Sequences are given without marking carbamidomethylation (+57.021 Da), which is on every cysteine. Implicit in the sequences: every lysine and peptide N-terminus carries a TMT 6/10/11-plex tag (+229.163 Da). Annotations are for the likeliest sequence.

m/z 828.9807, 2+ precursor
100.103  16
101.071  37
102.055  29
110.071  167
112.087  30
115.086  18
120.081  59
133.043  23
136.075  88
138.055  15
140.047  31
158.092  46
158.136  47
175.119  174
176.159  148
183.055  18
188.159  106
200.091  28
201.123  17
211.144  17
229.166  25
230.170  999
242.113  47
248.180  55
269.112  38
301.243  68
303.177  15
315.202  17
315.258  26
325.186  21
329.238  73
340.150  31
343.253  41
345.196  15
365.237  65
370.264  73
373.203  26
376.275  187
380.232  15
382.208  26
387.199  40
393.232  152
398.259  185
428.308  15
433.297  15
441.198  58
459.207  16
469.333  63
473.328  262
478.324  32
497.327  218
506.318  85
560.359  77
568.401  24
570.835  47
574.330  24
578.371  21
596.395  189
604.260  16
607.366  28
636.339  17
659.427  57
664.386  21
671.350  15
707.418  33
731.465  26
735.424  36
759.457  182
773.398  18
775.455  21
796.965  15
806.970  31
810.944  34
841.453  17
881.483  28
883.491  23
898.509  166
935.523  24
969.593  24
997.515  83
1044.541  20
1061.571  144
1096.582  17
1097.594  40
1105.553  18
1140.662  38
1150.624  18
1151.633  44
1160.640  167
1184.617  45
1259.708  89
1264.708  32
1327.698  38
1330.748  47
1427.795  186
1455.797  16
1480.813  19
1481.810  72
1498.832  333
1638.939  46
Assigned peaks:
mz,ion
112.09,Imm-R-NH3
136.08,Imm-Y
158.09,y1-NH3
175.12,y1
230.17,intact tag
303.18,y3
325.19,internal-PLN
370.26,a2
382.21,internal-PLNG
387.20,y4-NH3
398.26,b2
469.33,a3
497.33,b3
568.40,a4
574.33,y6
596.40,b4
671.35,y7-NH3
731.47,a5
759.46,b5
881.48,y9-NH3
898.51,y9
969.59,b7
1044.54,y10-NH3
1061.57,y10
1140.66,b9
1160.64,y11
1259.71,y12
1330.75,y13
Best match: PAVVYPLNGITGAR
Chance of being right: 90%
Explained intensity: 46%
Bonds covered: 10 of 13
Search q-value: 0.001
Species: Nematostella vectensis
Stretches of unproven order: P6-L7, I10-T11, G12-A13

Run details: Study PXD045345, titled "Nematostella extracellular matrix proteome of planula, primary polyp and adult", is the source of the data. The sample was taken from Nematostella vectensis. The sample: material: decellularized mesoglea (extracellular matrix). Proteins were proteolysed with trypsin. Tandem mass spectra were obtained on Q Exactive.